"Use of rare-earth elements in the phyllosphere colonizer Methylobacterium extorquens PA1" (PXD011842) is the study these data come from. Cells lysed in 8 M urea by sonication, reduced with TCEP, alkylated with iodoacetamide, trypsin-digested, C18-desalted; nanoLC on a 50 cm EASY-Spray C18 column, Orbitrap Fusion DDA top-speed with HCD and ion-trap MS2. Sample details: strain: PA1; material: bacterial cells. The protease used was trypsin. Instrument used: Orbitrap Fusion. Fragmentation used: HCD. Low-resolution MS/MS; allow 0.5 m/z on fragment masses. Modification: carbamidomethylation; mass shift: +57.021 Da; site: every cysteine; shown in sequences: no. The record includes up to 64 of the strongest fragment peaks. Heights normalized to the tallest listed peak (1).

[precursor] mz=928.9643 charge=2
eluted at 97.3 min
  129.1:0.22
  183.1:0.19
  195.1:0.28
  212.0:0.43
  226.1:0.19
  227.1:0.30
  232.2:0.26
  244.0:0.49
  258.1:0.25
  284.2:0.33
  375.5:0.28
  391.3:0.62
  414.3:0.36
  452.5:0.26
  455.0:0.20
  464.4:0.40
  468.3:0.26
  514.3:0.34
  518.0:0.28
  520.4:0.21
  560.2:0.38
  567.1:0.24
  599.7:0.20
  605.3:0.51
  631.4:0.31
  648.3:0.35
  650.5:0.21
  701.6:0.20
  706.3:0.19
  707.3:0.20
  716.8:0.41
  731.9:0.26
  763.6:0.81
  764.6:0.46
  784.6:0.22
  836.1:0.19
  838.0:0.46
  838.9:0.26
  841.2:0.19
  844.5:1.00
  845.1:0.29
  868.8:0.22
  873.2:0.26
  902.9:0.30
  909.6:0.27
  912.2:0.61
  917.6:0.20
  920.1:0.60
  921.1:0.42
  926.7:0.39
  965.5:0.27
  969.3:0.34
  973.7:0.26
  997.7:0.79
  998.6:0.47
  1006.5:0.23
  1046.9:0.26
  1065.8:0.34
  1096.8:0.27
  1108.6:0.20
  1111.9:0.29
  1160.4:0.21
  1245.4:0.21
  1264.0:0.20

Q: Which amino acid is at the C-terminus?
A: R = arginine.

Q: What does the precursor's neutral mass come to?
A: Multiplying (m/z − 1.00728) by 2 gives a neutral mass of 1855.914 Da.

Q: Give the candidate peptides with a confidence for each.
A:
- QDFADALVAYGTPYLGR (very strong)

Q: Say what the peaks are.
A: y(2) +GR 232.2 | y(5) +PYL 605.3 | y(6) +T 706.3 | y(7) +G 763.6 | y(8) +Y 926.7 | y(9) +A 997.7 | y(10) +V 1096.8 | b(2) +QD 244.0 | b(3) +F 391.3 | b(6) +ADA 648.3 | y(8)-NH3 909.6 | b(2)-H2O 226.1 | b(2)-NH3 227.1 | b(5)-NH3 560.2 | b(6)-NH3 631.4 | p-H2O^2 920.1 | y(7) 13C 764.6 | y(9) 13C 998.6

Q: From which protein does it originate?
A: Inositol-1-monophosphatase (KEC54_03320, A0AAX3WGP6), residues 148 to 164 (shared; other genes: 2).

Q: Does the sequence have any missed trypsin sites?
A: There are none.

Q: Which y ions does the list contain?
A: y2, y5, y6, y7, y8, y9 and y10.